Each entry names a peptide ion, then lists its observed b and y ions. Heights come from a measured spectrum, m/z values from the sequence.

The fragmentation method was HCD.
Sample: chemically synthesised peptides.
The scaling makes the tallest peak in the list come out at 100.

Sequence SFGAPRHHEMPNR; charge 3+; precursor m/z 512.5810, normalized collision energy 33
175.119 = 8 = y1 / 235.108 = 6 = b2 / 292.129 = 8 = b3 / 386.215 = 4 = y3 / 392.182 = 9 = y6^2 / 510.244 = 5 = b9^2
517.255 = 7 = y4 / 587.288 = 21 = y9^2 / 622.807 = 6 = y10^2 / 646.298 = 9 = y5 / 651.318 = 100 = y11^2 / 724.852 = 5 = y12^2
753.379 = 5 = b7

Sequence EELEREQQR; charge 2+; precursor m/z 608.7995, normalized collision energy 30
175.119 = 100 = y1 / 259.092 = 17 = b2 / 358.694 = 69 = y5^2 / 431.236 = 20 = y3 / 479.757 = 94 = y7^2 / 544.278 = 82 = y8^2
560.279 = 15 = y4 / 786.363 = 12 = b6 / 1042.480 = 48 = b8

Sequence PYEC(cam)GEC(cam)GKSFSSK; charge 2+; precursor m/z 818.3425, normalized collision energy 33
147.113 = 20 = y1 / 234.145 = 22 = y2 / 261.123 = 100 = b2 / 321.177 = 45 = y3 / 390.166 = 63 = b3 / 468.245 = 18 = y4
550.197 = 22 = b4 / 555.277 = 45 = y5 / 584.724 = 6 = b10^2 / 607.218 = 7 = b5 / 623.763 = 37 = y11^2 / 683.372 = 12 = y6
688.284 = 39 = y12^2 / 736.261 = 13 = b6 / 740.394 = 29 = y7 / 769.816 = 47 = y13^2 / 896.291 = 8 = b7 / 900.424 = 47 = y8
953.313 = 6 = b8 / 1029.467 = 13 = y9 / 1081.408 = 7 = b9 / 1086.488 = 60 = y10 / 1168.440 = 10 = b10 / 1246.519 = 75 = y11
1315.508 = 9 = b11 / 1375.562 = 64 = y12 / 1538.625 = 31 = y13

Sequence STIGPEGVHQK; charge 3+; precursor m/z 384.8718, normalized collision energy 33
147.113 = 53 = y1 / 189.087 = 47 = b2 / 206.619 = 6 = y3^2 / 275.171 = 23 = y2 / 359.193 = 7 = b4 / 397.711 = 75 = y7^2
412.230 = 90 = y3 / 426.222 = 51 = y8^2 / 511.299 = 9 = y4 / 568.320 = 100 = y5 / 697.363 = 73 = y6 / 794.416 = 18 = y7
851.437 = 49 = y8

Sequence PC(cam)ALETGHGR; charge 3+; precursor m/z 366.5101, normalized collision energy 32
175.119 = 34 = y1 / 185.103 = 44 = y3^2 / 213.614 = 20 = y4^2 / 232.140 = 100 = y2 / 258.091 = 30 = b2 / 264.138 = 21 = y5^2
328.659 = 5 = y6^2 / 329.128 = 54 = b3 / 369.199 = 38 = y3 / 385.201 = 14 = y7^2 / 420.720 = 9 = y8^2 / 426.221 = 71 = y4
442.212 = 31 = b4 / 500.735 = 71 = y9^2 / 527.268 = 86 = y5 / 571.254 = 10 = b5 / 656.311 = 71 = y6 / 769.395 = 48 = y7
840.432 = 10 = y8

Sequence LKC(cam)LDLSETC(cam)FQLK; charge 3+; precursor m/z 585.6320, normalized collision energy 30
147.113 = 65 = y1 / 242.186 = 18 = b2 / 260.197 = 100 = y2 / 315.668 = 4 = b5^2 / 348.181 = 5 = y5^2 / 388.255 = 13 = y3
398.705 = 15 = y6^2 / 402.217 = 7 = b3 / 515.301 = 5 = b4 / 535.324 = 26 = y4 / 630.328 = 34 = b5 / 695.354 = 51 = y5
743.412 = 21 = b6 / 796.402 = 81 = y6 / 821.402 = 7 = y13^2 / 925.445 = 28 = y7 / 1012.477 = 17 = y8

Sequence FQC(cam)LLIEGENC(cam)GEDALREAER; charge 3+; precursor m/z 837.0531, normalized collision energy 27
175.119 = 15 = y1 / 276.134 = 67 = b2 / 436.165 = 53 = b3 / 549.249 = 18 = b4 / 662.333 = 17 = b5 / 710.318 = 10 = y12^2
803.350 = 61 = y14^2 / 844.464 = 14 = y7 / 867.871 = 90 = y15^2 / 924.413 = 100 = y16^2 / 980.955 = 65 = y17^2 / 1037.497 = 40 = y18^2
1117.512 = 64 = y19^2

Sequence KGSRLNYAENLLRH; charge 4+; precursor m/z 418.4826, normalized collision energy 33
137.081 = 3 = b3^2 / 156.077 = 100 = y1 / 156.593 = 1 = y2^2 / 186.124 = 1 = b2 / 213.135 = 3 = y3^2 / 269.677 = 8 = y4^2
312.178 = 16 = y2 / 326.698 = 4 = y5^2 / 328.696 = 4 = b6^2 / 410.227 = 15 = b7^2 / 425.262 = 44 = y3 / 426.738 = 2 = y7^2
445.746 = 13 = b8^2 / 508.270 = 2 = y8^2 / 510.267 = 12 = b9^2 / 514.943 = 7 = y13^3 / 538.346 = 12 = y4 / 567.289 = 5 = b10^2
652.389 = 11 = y5 / 656.384 = 1 = b6 / 680.373 = 2 = b12^2 / 781.432 = 7 = y6 / 819.447 = 2 = b7 / 852.469 = 2 = y7
890.484 = 1 = b8 / 1019.527 = 2 = b9

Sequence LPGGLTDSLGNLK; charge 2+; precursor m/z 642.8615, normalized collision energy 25
147.113 = 2 = y1 / 211.144 = 5 = b2 / 260.197 = 2 = y2 / 268.166 = 1 = b3 / 325.187 = 5 = b4 / 374.240 = 1 = y3
424.230 = 1 = y8^2 / 431.261 = 2 = y4 / 438.271 = 4 = b5 / 480.772 = 1 = y9^2 / 537.793 = 1 = y11^2 / 539.319 = 1 = b6
544.345 = 1 = y5 / 586.320 = 100 = y12^2 / 631.377 = 5 = y6 / 654.346 = 2 = b7 / 741.378 = 1 = b8 / 746.404 = 4 = y7
847.452 = 10 = y8 / 854.462 = 1 = b9 / 911.483 = 1 = b10 / 960.536 = 2 = y9 / 1017.557 = 3 = y10 / 1025.526 = 2 = b11
1074.579 = 14 = y11 / 1138.610 = 1 = b12 / 1171.632 = 3 = y12

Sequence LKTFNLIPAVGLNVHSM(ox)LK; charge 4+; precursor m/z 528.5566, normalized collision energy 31
147.113 = 8 = y1 / 242.186 = 5 = b2 / 260.197 = 5 = y2 / 302.676 = 1 = b5^2 / 316.165 = 4 = y5^2 / 343.234 = 2 = b3
359.218 = 7 = b6^2 / 365.699 = 1 = y6^2 / 407.232 = 6 = y3 / 422.721 = 3 = y7^2 / 427.904 = 40 = y12^3 / 479.263 = 5 = y8^2
494.264 = 15 = y4 / 507.774 = 13 = y9^2 / 541.308 = 2 = y15^3 / 557.308 = 34 = y10^2 / 590.331 = 2 = y16^3 / 592.826 = 16 = y11^2
604.345 = 14 = b5 / 631.323 = 16 = y5 / 641.353 = 100 = y12^2 / 717.429 = 74 = b6 / 730.392 = 8 = y6 / 830.513 = 9 = b7
844.435 = 13 = y7 / 957.519 = 4 = y8 / 1014.540 = 20 = y9 / 1113.609 = 8 = y10 / 1184.646 = 3 = y11

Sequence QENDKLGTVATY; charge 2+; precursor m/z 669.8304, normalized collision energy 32
182.081 = 77 = y1 / 258.108 = 14 = b2 / 283.129 = 100 = y2 / 354.166 = 6 = y3 / 372.151 = 3 = b3 / 393.193 = 1 = b7^2
443.717 = 3 = b8^2 / 453.234 = 4 = y4 / 487.178 = 5 = b4 / 493.251 = 3 = b9^2 / 528.770 = 3 = b10^2 / 554.282 = 1 = y5
579.293 = 3 = b11^2 / 611.304 = 2 = y6 / 615.273 = 5 = b5 / 724.388 = 1 = y7 / 785.379 = 4 = b7 / 886.427 = 6 = b8
985.495 = 5 = b9 / 1056.532 = 6 = b10 / 1081.552 = 7 = y10 / 1157.580 = 1 = b11 / 1210.595 = 1 = y11